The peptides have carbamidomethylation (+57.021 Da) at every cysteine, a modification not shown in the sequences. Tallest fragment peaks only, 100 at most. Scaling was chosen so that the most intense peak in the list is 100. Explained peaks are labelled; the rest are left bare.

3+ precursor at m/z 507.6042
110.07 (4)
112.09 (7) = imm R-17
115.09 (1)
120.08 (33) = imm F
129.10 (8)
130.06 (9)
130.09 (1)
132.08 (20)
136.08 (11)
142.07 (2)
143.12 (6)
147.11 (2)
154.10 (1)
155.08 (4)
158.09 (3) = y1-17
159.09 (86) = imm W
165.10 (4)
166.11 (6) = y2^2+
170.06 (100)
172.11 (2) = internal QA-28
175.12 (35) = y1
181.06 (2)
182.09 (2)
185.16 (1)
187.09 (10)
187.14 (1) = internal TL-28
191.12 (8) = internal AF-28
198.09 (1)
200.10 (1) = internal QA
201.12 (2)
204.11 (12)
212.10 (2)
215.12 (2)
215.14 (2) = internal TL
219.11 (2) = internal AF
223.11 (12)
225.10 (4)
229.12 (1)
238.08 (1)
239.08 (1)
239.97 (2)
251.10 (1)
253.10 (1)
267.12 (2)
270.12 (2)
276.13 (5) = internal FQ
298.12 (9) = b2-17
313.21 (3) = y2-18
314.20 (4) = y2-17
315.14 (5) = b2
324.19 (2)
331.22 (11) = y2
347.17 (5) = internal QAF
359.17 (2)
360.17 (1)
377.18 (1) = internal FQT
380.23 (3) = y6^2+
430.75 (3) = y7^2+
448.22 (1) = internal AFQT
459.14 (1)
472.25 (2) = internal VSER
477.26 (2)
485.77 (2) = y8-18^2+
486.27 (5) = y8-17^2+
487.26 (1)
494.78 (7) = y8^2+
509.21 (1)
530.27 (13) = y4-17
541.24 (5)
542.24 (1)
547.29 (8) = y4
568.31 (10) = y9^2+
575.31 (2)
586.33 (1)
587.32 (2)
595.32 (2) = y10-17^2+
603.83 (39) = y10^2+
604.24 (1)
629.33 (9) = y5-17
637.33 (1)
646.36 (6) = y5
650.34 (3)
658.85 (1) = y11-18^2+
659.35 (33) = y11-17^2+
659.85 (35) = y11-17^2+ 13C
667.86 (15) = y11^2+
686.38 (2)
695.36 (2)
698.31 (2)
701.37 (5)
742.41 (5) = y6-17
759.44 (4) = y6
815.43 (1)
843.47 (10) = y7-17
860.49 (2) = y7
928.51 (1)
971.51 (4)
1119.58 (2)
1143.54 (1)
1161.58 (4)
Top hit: WQAFQTLVSERR
Est. probability: 0.99
Modified residues: none | Calculated monoisotopic mass: 1519.7896 Da | Mass error: +0.8 ppm | Cleavages seen: 10 of 11 | From protein: Spectrin beta chain, erythrocytic (SPTB, P11277) | Measured neutral mass: 1519.791 Da | Order taken from the database: S9-E10

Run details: The sample originates from Homo sapiens. Conditions of this sample: material: lung tissue; clinical group: adjacent non-tumor lung; method: label-free LC-MS/MS, Q Exactive, basic reversed-phase fractionation; fraction: bRPLC fraction 10. Protein digestion was performed with trypsin. Fragmentation = HCD.